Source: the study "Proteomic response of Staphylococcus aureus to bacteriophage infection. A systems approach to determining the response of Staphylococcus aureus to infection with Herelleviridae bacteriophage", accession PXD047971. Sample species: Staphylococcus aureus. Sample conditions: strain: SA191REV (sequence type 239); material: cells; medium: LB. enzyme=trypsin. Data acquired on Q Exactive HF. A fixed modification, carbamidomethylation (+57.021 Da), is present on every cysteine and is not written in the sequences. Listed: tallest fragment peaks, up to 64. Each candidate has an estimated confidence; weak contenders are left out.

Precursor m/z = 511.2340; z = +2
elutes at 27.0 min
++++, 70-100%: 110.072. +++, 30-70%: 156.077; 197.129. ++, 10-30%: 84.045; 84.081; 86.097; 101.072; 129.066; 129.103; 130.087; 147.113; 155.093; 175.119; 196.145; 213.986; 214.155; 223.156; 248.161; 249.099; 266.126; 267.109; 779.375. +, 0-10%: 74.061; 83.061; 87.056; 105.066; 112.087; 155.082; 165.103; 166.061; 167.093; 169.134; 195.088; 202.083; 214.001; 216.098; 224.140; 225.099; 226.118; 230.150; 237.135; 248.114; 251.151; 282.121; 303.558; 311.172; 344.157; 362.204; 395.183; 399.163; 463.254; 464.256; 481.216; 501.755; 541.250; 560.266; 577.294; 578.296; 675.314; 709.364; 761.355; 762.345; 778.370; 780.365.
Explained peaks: 156.077 y1 +H | 344.157 y3 +ST | 481.216 y4 +H | 266.126 b2 +HQ | 541.250 b4 +FQ | 248.114 b2-H2O | 249.099 b2-NH3 | 395.183 b3-H2O | 74.061 imm(T) | 84.045 imm(Q-NH3) | 101.072 imm(Q) | 110.072 imm(H)
Ranked matches:
1. HQFQHSTH (confidence 95%)
Mods: none
Formula: C44H60N16O13
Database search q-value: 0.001
Residues the ladder does not order: H1-Q2, F3-Q4, S6-T7